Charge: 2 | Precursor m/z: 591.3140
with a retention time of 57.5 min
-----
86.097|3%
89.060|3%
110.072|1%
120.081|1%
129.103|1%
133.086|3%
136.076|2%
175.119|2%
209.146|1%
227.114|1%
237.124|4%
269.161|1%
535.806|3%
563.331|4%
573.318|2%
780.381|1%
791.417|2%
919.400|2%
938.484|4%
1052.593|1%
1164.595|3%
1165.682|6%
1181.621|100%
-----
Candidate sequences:
* SRFGNAFLNR 0.90
Modifications: none
Calculated mass: 1180.6101 Da
Mass error: +2.8 ppm
Explained intensity: 75%
Bonds covered: 4 of 9
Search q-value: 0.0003
Source protein: EH domain-containing protein 4 (EHD4, Q9H223)
Protein's organism: Homo sapiens
Fragment annotation: 86.097 [immonium L/I], 120.081 [immonium F], 175.119 [y1], 227.114 [b2-NH3], 780.381 [b7], 791.417 [y7], 938.484 [y8], 1181.621 [prec]

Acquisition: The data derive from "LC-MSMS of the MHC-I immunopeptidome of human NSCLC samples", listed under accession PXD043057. The sample derives from Homo sapiens. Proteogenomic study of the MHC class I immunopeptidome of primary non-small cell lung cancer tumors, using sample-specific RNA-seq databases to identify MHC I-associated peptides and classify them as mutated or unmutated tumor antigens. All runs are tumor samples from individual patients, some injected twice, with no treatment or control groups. Sample conditions: material: lung tumor tissue; clinical group: non-small cell lung carcinoma; extract: MHC class I immunoprecipitation (W6/32), eluted peptides. The experiment did not involve protease digestion of the sample. For these measurements the instrument was orbitrap.